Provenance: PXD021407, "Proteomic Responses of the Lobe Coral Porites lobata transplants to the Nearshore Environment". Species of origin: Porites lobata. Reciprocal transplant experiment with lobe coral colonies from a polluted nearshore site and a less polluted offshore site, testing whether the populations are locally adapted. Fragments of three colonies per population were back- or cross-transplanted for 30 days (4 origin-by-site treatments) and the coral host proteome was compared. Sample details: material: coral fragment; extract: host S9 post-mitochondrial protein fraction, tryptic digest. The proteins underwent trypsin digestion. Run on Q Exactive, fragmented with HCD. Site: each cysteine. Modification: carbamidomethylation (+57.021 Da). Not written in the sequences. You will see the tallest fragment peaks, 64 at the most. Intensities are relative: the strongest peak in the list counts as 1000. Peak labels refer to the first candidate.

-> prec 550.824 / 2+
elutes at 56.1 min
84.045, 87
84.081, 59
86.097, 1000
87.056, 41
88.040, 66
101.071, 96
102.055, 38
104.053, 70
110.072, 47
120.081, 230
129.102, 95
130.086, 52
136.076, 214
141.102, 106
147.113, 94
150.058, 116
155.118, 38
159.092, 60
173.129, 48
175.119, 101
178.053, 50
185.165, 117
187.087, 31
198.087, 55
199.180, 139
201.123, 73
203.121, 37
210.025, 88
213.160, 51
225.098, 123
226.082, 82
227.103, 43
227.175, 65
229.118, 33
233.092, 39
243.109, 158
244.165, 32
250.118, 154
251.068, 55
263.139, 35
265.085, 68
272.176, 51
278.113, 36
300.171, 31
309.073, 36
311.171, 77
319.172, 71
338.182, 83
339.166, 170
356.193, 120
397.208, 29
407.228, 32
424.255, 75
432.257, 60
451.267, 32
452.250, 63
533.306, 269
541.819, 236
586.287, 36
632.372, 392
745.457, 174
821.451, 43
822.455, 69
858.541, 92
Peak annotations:
* 86.097 = imm(L/I)
* 632.372 = y5
* 541.819 = precursor-18(2+)
* 745.457 = y6
* 339.166 = b3-17
* 243.109 = b2
* 199.180 = int(IL-28)
* 225.098 = b2-18
* 356.193 = b3
* 175.119 = y1
* 101.071 = a1
* 858.541 = y7
* 84.045 = imm(E-18)
* 338.182 = b3-18
* 226.082 = b2-17
* 201.123 = int(LS)
* 227.175 = int(IL)
* 452.250 = b4-17
* 432.257 = y3
* 84.081 = imm(K-17)
* 173.129 = int(LS-28)
* 87.056 = imm(N)
* 102.055 = imm(E)
* 451.267 = b4-18
Peptide call: QNILSLKER, 98%
Mods: none | Calculated mass: 1099.6350 Da | Bonds covered: 5 of 8 | Organism: Porites lobata | Precursor neutral mass: 1099.633 Da